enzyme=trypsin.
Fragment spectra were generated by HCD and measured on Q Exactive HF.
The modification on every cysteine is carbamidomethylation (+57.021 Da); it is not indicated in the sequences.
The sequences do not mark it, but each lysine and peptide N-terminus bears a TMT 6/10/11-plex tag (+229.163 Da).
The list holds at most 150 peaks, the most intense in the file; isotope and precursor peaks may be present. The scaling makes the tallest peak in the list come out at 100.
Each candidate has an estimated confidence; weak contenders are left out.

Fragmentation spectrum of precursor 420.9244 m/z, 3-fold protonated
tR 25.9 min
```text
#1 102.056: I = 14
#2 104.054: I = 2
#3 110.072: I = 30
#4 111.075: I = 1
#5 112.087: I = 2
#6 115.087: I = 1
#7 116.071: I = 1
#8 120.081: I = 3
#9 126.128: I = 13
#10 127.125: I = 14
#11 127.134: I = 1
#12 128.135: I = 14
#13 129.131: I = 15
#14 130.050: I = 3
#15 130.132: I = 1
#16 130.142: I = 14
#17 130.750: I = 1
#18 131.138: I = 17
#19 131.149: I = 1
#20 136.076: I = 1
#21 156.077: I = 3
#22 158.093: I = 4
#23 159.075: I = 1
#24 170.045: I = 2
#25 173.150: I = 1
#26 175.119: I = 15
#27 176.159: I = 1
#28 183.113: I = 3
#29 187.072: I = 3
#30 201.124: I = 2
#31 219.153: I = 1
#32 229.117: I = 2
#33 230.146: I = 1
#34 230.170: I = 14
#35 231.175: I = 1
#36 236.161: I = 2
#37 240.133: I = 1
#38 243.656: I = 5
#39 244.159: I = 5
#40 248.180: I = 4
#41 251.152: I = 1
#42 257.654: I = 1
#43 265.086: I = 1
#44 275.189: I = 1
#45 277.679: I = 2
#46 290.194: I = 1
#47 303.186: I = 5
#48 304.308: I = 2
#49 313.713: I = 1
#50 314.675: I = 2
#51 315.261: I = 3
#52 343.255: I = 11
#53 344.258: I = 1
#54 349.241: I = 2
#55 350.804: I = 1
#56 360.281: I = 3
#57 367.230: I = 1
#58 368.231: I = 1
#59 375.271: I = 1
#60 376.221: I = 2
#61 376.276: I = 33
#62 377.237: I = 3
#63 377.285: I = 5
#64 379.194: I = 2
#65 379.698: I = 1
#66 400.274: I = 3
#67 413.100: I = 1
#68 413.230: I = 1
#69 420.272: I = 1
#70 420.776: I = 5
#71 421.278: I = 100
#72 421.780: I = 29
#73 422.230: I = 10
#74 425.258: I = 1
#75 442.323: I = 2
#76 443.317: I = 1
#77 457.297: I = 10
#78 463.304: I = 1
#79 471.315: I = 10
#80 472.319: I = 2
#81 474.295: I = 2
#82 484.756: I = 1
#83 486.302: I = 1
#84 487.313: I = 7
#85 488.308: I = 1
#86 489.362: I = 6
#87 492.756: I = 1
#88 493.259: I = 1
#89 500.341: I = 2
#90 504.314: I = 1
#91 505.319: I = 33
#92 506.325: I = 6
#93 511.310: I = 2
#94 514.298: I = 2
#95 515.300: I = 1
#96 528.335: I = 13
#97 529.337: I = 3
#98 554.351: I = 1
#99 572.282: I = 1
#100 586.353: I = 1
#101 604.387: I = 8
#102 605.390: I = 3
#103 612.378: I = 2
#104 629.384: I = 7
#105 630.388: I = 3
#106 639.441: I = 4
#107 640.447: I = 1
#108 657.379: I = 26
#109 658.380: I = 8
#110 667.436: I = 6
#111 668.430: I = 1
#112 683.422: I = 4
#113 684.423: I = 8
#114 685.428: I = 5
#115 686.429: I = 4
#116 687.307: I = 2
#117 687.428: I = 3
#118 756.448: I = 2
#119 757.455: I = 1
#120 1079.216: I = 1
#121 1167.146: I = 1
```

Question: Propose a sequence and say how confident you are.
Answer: LQGEVEK (very high, 98%)

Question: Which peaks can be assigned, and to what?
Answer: 376.276: y1, 505.319: y2, 604.387: y3, 343.255: b1, 471.315: b2, 528.335: b3, 657.379: b4, 756.448: b5, 487.313: y2-18, 511.310: b3-17, 315.261: a1, 443.317: a2, 500.341: a3, 629.384: a4, 102.056: immonium E, 230.170: cleaved tag, 126.128: tag reporter, 127.125: tag reporter, 127.134: tag reporter, 128.135: tag reporter, 129.131: tag reporter, 130.132: tag reporter, 130.142: tag reporter, 131.138: tag reporter, 131.149: tag reporter, 231.175: cleaved tag isotope, 344.258: b1 isotope, 472.319: b2 isotope, 506.325: y2 isotope, 529.337: b3 isotope, 605.390: y3 isotope, 630.388: a4 isotope, 658.380: b4 isotope, 757.455: b5 isotope

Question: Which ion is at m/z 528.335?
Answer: m/z 528.335 is labelled b3, which refers to the first 3 residues (LQG), charge 1+.

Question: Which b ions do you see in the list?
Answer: b1, b2, b3, b4 and b5.